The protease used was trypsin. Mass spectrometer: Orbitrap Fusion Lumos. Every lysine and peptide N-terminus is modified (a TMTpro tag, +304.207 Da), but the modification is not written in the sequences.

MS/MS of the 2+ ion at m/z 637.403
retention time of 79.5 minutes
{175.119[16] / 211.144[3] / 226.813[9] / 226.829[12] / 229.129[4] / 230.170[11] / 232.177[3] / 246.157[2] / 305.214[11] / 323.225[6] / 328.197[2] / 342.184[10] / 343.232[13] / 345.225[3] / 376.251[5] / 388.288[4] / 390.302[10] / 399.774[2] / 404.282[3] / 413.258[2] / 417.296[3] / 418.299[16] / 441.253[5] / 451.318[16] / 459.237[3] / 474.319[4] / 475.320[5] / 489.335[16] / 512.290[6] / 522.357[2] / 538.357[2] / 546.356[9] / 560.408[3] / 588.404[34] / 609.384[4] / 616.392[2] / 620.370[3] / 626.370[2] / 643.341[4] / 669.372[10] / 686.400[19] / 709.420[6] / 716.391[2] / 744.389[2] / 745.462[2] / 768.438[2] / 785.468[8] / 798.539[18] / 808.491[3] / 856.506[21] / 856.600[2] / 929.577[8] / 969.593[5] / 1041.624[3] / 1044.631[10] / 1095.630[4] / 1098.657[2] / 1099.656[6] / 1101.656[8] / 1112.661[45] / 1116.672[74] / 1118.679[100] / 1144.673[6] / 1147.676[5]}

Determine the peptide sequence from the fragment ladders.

For the precursor at m/z 637.403 in charge state 2+, the neutral mass is 1272.791 Da.

y ladder (C-terminus first), start = water + proton (19.018):
y1 175.119: +156.101 = R
y2 246.157: +71.038 = A
y3 345.225: +99.068 = V
y? 686.400: +341.175 = a gap (residues unknown)
y? 785.468: +99.068 = V
y? 856.506: +71.038 = A
Last y ion to MH+: 417.29 = L/I with the terminal +304.21

Beginning at a proton (1.007), read the b ions from the N-terminus:
b1 418.299: +417.292 = L/I with the terminal +304.21
b2 489.335: +71.036 = A
b3 588.404: +99.069 = V
b5 798.539: +210.135 = tentatively L/I + P, order unknown
b6 929.577: +131.038 = M
The whole peptide (MH+ - H2O) lies 326.21 above the last b ion, matching a gap (residues unknown)

So far the sequence reads LAV{210.135}MVAR, with masses in place of the unread parts. Any L could be I.

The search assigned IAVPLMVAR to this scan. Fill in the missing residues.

- PL: calculated 210.137, observed 210.135
Whole peptide: calculated 1272.791 Da, measured 1272.791.

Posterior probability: 99%
Ion assignments: y1 at 175.12, y2-NH3 at 229.13, y2 at 246.16, cleaved tag at 305.21, y3-NH3 at 328.20, PLM internal at 342.18, y3 at 345.23, a1 at 390.30, b1 at 418.30, VPLM internal at 441.25, y4-NH3 at 459.24, b2 at 489.34, PLMVA internal at 512.29, a3 at 560.41, b3 at 588.40, y6-NH3 at 669.37, y6 at 686.40, y7-NH3 at 768.44, y7 at 785.47, b5 at 798.54, y8 at 856.51, b6 at 929.58